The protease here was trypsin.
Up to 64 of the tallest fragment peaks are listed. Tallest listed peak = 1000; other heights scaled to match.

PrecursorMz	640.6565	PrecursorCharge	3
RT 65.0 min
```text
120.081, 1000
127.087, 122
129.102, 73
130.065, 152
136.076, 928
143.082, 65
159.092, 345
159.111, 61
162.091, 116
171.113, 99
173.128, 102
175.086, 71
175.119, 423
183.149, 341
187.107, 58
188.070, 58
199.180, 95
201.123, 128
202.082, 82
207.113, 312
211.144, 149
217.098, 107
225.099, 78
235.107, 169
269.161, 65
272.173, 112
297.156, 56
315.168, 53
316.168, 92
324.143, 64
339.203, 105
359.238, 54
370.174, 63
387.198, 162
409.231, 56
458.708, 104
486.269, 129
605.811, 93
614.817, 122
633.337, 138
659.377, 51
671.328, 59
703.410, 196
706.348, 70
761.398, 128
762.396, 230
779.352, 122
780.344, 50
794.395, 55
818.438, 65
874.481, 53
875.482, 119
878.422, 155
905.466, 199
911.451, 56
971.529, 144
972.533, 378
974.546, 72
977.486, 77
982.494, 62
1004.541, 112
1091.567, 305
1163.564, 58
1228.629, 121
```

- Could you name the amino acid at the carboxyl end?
  R, that is, arginine.

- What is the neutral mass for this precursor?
  It is 1918.948 Da, since (m/z − 1.00728) × 3 gives that value.

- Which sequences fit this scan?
  FSVATWHSVSDGSSLLAR
P(correct): 99%

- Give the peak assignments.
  {"y1": 175.119, "y3": 359.238, "y7": 703.410, "y8": 818.438, "y9": 905.466, "y10": 1004.541, "y11": 1091.567, "y12": 1228.629, "y12²⁺": 614.817, "b2": 235.107, "y12-H2O²⁺": 605.811, "b2-H2O": 217.098, "b3-H2O": 316.168, "b4-H2O": 387.198, "a2": 207.113, "internal SV-CO": 159.111, "internal VA": 171.113, "internal SL-CO": 173.128, "internal SV": 187.107, "internal SL": 201.123, "internal HS": 225.099, "internal WH": 324.143, "immonium F": 120.081, "immonium W": 159.092}

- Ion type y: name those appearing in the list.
  y1, y3, y7, y8, y9, y10, y11 and y12.